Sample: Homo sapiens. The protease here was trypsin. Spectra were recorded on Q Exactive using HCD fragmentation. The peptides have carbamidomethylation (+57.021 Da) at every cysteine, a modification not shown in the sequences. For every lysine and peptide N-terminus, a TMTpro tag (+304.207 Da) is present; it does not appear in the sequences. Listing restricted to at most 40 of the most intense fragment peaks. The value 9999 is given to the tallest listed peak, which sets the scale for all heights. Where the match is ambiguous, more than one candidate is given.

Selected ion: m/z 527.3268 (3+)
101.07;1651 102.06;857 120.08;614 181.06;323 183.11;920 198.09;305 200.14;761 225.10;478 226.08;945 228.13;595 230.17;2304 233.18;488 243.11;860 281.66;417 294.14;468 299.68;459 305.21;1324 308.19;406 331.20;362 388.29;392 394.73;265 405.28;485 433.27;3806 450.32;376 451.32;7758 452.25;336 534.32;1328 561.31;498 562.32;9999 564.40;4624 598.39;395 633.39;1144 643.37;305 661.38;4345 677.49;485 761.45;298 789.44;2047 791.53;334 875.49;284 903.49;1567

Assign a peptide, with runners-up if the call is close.
- QEVQNLIK, probability 99%

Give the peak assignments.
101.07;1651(Imm-Q) 102.06;857(Imm-E) 120.08;614(?) 181.06;323(?) 183.11;920(?) 198.09;305(?) 200.14;761(internal VQ-CO) 225.10;478(?) 226.08;945(?) 228.13;595(internal VQ) 230.17;2304(?) 233.18;488(?) 243.11;860(internal QN) 281.66;417(?) 294.14;468(?) 299.68;459(?) 305.21;1324(whole tag) 308.19;406(?) 331.20;362(?) 388.29;392(?) 394.73;265(?) 405.28;485(a1+) 433.27;3806(b1+) 450.32;376(?) 451.32;7758(y1+) 452.25;336(?) 534.32;1328(a2+) 561.31;498(?) 562.32;9999(b2+) 564.40;4624(y2+) 598.39;395(?) 633.39;1144(a3+) 643.37;305(b3-H2O+) 661.38;4345(b3+) 677.49;485(y3+) 761.45;298(a4+) 789.44;2047(b4+) 791.53;334(y4+) 875.49;284(a5+) 903.49;1567(b5+)

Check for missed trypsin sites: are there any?
None present.

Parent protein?
Dihydropyrimidinase-related protein 3 (DPYSL3, Q14195), residues 150 to 157.

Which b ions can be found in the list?
b1, b2, b3, b4 and b5.